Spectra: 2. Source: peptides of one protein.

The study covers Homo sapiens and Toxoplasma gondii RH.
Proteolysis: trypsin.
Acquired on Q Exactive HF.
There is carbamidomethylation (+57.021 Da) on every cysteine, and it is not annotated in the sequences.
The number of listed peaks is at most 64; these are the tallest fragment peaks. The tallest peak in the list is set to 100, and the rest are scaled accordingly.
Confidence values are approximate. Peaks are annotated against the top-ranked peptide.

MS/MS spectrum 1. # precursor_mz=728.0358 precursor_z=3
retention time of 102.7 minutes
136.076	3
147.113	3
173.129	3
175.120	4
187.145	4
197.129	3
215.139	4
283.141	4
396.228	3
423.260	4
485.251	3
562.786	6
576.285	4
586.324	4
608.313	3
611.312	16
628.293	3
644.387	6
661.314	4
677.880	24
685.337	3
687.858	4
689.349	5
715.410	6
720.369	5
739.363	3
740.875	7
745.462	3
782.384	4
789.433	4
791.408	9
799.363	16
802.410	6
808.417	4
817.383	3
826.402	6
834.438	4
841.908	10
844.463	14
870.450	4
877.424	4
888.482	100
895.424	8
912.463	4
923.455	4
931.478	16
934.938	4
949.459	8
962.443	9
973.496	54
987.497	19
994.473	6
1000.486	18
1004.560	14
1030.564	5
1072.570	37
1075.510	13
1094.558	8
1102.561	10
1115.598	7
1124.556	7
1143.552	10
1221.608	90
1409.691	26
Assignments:
147.113: y1
423.260: y3
586.324: y4
987.497: y7
1124.556: y8
562.786: y8 2+
1221.608: y9
611.312: y9 2+
1409.691: y11
740.875: y12 2+
841.908: y14 2+
877.424: y15 2+
934.938: y16 2+
215.139: b2
782.384: y13-H2O 2+
197.129: b2-H2O
187.145: a2
136.076: immonium Y
Interpretation: LTVDATTASTPHCQLYYLK
Certainty: firm, 99%

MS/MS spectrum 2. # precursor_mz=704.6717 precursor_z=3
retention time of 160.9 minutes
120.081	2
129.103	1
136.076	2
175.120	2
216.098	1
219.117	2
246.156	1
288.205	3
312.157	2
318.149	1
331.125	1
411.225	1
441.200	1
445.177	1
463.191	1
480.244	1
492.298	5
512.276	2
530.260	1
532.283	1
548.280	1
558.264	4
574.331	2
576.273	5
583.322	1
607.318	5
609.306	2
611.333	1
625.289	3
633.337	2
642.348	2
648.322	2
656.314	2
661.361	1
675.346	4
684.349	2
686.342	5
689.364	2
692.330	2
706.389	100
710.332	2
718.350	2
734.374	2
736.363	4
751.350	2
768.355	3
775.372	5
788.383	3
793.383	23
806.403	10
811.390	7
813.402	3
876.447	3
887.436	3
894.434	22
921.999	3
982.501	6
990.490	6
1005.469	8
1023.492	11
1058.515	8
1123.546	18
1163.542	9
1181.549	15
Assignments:
175.120: y1
492.298: y4
607.318: y5
736.363: y6
793.383: y7
894.434: y8
1023.492: y9
1181.549: y11
463.191: b4
576.273: b5
675.346: b6
718.350: y6-H2O
775.372: y7-H2O
1005.469: y9-H2O
1163.542: y11-H2O
710.332: y13-H2O 2+
445.177: b4-H2O
512.276: b5-CH4SO
558.264: b5-H2O
219.117: a2
548.280: a5
120.081: immonium F
Interpretation: M[Oxidation]VDTLVQQGTETGEDFLGR
Certainty: firm, 99%

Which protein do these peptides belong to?
RING-type E3 ubiquitin transferase (BN1205_079755, V5BD48, Toxoplasma gondii).

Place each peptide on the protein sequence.
LTVDATTASTPHCQLYYLK (33-51), MVDTLVQQGTETGEDFLGR (171-189).

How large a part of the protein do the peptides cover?
They cover 3% of the protein, 38 of its 1088 residues.